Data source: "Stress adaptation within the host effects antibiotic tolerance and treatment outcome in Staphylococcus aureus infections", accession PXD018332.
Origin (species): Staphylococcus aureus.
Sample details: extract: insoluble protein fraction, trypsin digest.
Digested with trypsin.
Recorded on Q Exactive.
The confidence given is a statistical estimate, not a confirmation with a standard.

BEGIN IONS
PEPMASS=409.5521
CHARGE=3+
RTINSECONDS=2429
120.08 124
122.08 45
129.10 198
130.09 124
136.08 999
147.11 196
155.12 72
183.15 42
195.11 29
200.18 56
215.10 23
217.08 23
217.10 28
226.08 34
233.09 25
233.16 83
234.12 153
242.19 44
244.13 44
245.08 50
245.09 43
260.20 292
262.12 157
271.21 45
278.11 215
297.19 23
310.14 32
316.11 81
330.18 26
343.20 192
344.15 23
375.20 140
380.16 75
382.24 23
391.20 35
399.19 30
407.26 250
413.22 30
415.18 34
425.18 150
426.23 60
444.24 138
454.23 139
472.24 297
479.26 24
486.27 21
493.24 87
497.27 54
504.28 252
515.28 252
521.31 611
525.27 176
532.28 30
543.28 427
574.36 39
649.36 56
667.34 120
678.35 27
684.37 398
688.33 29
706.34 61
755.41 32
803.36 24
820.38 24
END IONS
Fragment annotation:
mz,ion
147.11,y1 +K
260.20,y2 +L
407.26,y3 +F
521.31,y4 +N
684.37,y5 +Y
755.41,y6 +A
343.20,b3 +KVD
472.24,b4 +E
543.28,b5 +A
706.34,b6 +Y
820.38,b7 +N
129.10,y1-18
130.09,y1-17
242.19,y2-18
504.28,y4-17
667.34,y5-17
454.23,b4-18
525.27,b5-18
688.33,b6-18
803.36,b7-17
200.18,a2
444.24,a4
515.28,a5
678.35,a6
215.10,int(VD)
217.08,int(DE-28)
234.12,int(NF-28)
245.08,int(DE)
262.12,int(NF)
278.11,int(YN)
316.11,int(DEA)
344.15,int(VDE)
375.20,int(NFL)
415.18,int(VDEA)
425.18,int(YNF)
120.08,imm F
136.08,imm Y
Proposed sequence: KVDEAYNFLK - 99%
Elemental formula: C57H87N13O17
Precursor error: +0.1 ppm
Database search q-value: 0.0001